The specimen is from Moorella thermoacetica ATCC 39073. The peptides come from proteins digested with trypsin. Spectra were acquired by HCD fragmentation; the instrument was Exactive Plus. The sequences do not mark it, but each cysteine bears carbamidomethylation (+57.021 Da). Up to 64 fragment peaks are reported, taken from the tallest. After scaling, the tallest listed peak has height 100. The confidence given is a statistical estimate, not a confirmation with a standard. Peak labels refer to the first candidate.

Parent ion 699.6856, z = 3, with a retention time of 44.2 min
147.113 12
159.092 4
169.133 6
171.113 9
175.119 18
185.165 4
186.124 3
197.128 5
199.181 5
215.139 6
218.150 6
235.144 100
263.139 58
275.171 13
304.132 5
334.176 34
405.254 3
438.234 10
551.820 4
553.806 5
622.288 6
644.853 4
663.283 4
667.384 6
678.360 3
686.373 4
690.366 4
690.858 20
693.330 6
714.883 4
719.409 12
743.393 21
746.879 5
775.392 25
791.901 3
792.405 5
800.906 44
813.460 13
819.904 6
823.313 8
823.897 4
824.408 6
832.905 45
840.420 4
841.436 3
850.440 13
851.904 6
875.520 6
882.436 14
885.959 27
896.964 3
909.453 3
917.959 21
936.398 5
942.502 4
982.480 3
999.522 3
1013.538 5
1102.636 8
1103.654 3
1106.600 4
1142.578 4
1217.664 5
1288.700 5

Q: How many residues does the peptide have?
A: 20 residues.

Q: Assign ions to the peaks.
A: [(147.113, "y1 +K"), (218.150, "y2 +A"), (275.171, "y3 +G"), (438.234, "y4 +Y"), (719.409, "y7 +PAL"), (1102.636, "y10 +NIR"), (551.820, "y10(2+)"), (1217.664, "y11 +D"), (1288.700, "y12 +A"), (644.853, "y12(2+)"), (746.879, "y14(2+) +GM[Oxidation]"), (775.392, "y15(2+) +G"), (832.905, "y16(2+) +D"), (882.436, "y17(2+) +V"), (917.959, "y18(2+) +A"), (263.139, "b2 +YV"), (334.176, "b3 +A"), (714.883, "y14-CH4SO(2+)"), (743.393, "y15-CH4SO(2+)"), (800.906, "y16-CH4SO(2+)"), (823.897, "y16-H2O(2+)"), (850.440, "y17-CH4SO(2+)"), (885.959, "y18-CH4SO(2+)"), (909.453, "y18-NH3(2+)"), (235.144, "a2"), (171.113, "int. VA")]

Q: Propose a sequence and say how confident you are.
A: YVAVDGGM[Oxidation]ADNIRPALYGAK
Estimated confidence: 99%

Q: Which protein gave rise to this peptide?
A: Diaminopimelate decarboxylase (lysA, Q2RIR2), residues 312 to 331; the same sequence is also encoded elsewhere (other genes: 1).